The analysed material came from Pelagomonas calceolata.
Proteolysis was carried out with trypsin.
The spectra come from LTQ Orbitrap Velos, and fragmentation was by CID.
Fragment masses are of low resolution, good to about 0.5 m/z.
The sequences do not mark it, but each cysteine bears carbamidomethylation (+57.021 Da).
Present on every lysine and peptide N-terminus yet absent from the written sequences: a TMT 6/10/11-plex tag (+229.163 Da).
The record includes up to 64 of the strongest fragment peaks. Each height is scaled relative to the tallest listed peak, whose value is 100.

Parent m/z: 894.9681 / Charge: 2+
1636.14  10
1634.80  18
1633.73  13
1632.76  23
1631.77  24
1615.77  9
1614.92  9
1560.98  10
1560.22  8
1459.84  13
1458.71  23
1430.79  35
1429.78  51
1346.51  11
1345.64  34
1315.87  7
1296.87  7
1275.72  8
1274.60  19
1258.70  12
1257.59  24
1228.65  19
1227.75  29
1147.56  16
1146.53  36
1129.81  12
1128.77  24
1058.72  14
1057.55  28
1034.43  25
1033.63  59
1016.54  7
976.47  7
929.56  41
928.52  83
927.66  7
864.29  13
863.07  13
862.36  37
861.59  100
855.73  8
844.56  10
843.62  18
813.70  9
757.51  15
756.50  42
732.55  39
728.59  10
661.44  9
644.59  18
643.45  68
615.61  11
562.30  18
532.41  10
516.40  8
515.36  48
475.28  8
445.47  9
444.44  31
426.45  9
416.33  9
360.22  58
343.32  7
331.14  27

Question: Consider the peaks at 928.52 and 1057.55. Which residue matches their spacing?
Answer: It works out to 129.03, which fits glutamate (E) (residue mass 129.04).

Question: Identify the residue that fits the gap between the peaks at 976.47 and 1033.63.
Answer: Taking the difference yields 57.16, in agreement with glycine (G), residue mass 57.02.

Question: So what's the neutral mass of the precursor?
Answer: 1787.922 Da, found by subtracting 1.00728 from the m/z and multiplying the difference by 2.

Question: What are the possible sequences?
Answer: TLAQLGDEAVSDANR
Posterior probability: 0.99

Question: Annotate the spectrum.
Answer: b1 = 331.14; y3-NH3 = 343.32; y3 = 360.22; a2 = 416.33; b2-H2O = 426.45; b2 = 444.44; b2 13C = 445.47; y4 = 475.28; b3 = 515.36; b3 13C = 516.40; y5 = 562.30; b4 = 643.45; b4 13C = 644.59; y6 = 661.44; a5 = 728.59; y7 = 732.55; b5 = 756.50; b5 13C = 757.51; y8 = 861.59; b7 = 928.52; b7 13C = 929.56; y9 = 976.47; y10-NH3 = 1016.54; y10 = 1033.63; y10 13C = 1034.43; b8 = 1057.55; b8 13C = 1058.72; b9 = 1128.77; b9 13C = 1129.81; y11 = 1146.53; y11 13C = 1147.56; b10 = 1227.75; b10 13C = 1228.65; y12-NH3 = 1257.59; y12-NH3 13C = 1258.70; y12 = 1274.60; y12 13C = 1275.72; b11-H2O = 1296.87; y13 = 1345.64; y13 13C = 1346.51; b12 = 1429.78; b12 13C = 1430.79; y14 = 1458.71; y14 13C = 1459.84; b14 = 1614.92; b14 13C = 1615.77

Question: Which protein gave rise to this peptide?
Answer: 4-hydroxy-3-methylbut-2-en-1-yl diphosphate synthase (PCAL00307_LOCUS10219, A0A7S3ZV25), residues 368 to 382 (other genes whose proteins hold it: 1).

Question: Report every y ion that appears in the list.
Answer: y3, y4, y5, y6, y7, y8, y9, y10, y11, y12, y13 and y14.

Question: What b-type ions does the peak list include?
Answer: b1, b2, b3, b4, b5, b7, b8, b9, b10, b12 and b14.